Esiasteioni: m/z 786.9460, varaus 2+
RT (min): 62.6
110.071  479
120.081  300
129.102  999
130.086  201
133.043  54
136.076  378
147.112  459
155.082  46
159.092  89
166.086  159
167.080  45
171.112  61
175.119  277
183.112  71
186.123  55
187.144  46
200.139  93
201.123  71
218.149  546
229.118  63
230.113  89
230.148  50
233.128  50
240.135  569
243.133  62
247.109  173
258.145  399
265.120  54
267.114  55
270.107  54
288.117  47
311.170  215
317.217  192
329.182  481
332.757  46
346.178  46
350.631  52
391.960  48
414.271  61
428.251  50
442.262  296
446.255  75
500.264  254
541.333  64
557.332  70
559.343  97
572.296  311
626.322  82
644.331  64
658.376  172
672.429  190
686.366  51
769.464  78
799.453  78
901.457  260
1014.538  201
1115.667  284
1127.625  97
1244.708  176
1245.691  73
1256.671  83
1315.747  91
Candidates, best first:
#1 GSLAESDKIILEVAK (prob. 99%)
Modifications: none; Chemical formula: C69H121N17O24; Calculated monoisotopic mass: 1571.8770 Da; Share of listed intensity explained: 61%; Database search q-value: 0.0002; From protein: H(+)-transporting two-sector ATPase (DPMN_076051, A0A9D3YIE1); Residues: 504-518; Order taken from the database: G1-L3, S6-I9
Ion assignments: 129.102 -> y1-H2O | 130.086 -> y1-NH3 | 147.112 -> y1 | 171.112 -> internal VA | 200.139 -> y2-H2O | 201.123 -> y2-NH3 | 218.149 -> y2 | 229.118 -> internal EV | 230.148 -> a3 | 240.135 -> b3-H2O | 243.133 -> internal LE | 258.145 -> b3 | 270.107 -> internal AES-H2O | 288.117 -> internal AES | 311.170 -> b4-H2O | 317.217 -> y3 | 329.182 -> b4 | 428.251 -> y4-H2O | 446.255 -> y4 | 541.333 -> y5-H2O | 559.343 -> y5 | 658.376 -> y12(2+) | 672.429 -> y6 | 901.457 -> b9 | 1014.538 -> b10 | 1115.667 -> y10 | 1127.625 -> b11 | 1244.708 -> y11 | 1256.671 -> b12 | 1315.747 -> y12

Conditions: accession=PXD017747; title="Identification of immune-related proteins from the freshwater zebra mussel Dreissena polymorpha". Species: Dreissena polymorpha. Digest: trypsin. Which instrument? Q Exactive HF.